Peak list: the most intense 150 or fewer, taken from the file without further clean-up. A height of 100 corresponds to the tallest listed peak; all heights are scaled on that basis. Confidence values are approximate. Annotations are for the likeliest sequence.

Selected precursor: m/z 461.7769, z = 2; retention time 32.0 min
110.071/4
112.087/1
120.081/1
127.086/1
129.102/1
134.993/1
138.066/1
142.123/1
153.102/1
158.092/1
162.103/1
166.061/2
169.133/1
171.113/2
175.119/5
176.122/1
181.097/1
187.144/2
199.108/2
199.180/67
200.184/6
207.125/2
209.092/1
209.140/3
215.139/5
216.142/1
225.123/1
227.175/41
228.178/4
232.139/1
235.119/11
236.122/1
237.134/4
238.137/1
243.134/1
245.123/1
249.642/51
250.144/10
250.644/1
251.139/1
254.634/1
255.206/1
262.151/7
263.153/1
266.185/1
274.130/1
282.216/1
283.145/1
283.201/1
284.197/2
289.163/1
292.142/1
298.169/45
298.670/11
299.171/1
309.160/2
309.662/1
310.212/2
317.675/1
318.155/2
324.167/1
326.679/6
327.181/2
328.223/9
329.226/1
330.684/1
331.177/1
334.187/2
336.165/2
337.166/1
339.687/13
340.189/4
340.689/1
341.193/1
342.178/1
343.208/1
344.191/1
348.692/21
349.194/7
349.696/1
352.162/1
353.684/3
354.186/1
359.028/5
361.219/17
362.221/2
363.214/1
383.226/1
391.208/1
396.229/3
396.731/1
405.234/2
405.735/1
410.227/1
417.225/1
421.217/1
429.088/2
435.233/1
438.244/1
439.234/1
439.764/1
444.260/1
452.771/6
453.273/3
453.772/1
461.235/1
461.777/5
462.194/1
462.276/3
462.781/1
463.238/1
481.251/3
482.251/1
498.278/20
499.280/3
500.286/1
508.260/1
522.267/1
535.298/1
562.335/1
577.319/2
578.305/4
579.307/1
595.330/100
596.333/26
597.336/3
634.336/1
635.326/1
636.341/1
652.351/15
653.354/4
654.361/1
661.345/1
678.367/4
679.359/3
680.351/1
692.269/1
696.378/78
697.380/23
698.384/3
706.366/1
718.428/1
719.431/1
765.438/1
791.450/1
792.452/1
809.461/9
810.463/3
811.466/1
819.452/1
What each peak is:
110.071: imm(H)
112.087: imm(R-NH3)
158.092: y1-NH3
171.113: int(TP-CO)
175.119: y1
176.122: y1 isotope
181.097: int(TP-H2O)
187.144: int(IT-CO)
199.108: int(TP)
199.180: a2
200.184: a2 isotope
207.125: int(PH-CO)
209.140: int(HV-CO)
215.139: int(IT)
216.142: int(IT) isotope
227.175: b2
228.178: b2 isotope
235.119: int(PH)
236.122: int(PH) isotope
237.134: int(HV)
238.137: int(HV) isotope
245.123: y2-NH3
249.642: y4++
250.144: y4++ isotope
250.644: y4++ 2nd isotope
262.151: y2
263.153: y2 isotope
289.163: y5-H2O++
298.169: y5++
298.670: y5++ isotope
299.171: y5++ 2nd isotope
310.212: b3-H2O
318.155: int(TPH-H2O)
324.167: int(HVS)
328.223: b3
329.226: b3 isotope
334.187: int(PHV)
336.165: int(TPH)
337.166: int(TPH) isotope
339.687: y6-H2O++
340.189: y6-H2O++ isotope
340.689: y6-H2O++ 2nd isotope
341.193: y6-H2O++ 3rd isotope
343.208: y3-H2O
344.191: y3-NH3
348.692: y6++
349.194: y6++ isotope
349.696: y6++ 2nd isotope
361.219: y3
362.221: y3 isotope
396.229: y7-H2O++
396.731: y7-H2O++ isotope
405.234: y7++
405.735: y7++ isotope
421.217: int(PHVS)
435.233: int(TPHV)
452.771: precursor-H2O++
453.273: precursor-H2O++ isotope
453.772: precursor-H2O++ 2nd isotope
461.777: precursor++
462.276: precursor++ isotope
462.781: precursor++ 2nd isotope
481.251: y4-NH3
482.251: y4-NH3 isotope
498.278: y4
499.280: y4 isotope
500.286: y4 2nd isotope
562.335: b5
577.319: y5-H2O
578.305: y5-NH3
579.307: y5-NH3 isotope
595.330: y5
596.333: y5 isotope
597.336: y5 2nd isotope
678.367: y6-H2O
696.378: y6
697.380: y6 isotope
698.384: y6 2nd isotope
791.450: y7-H2O
792.452: y7-H2O isotope
809.461: y7
810.463: y7 isotope
811.466: y7 2nd isotope
Rank 1: LITPHVSR [99%]
Modified residues: none
Formula: C41H71N13O11
Bonds covered: 7 of 7
Neutral mass: 921.539 Da

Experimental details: The sample originates from Homo sapiens. Method used for fragmentation: HCD.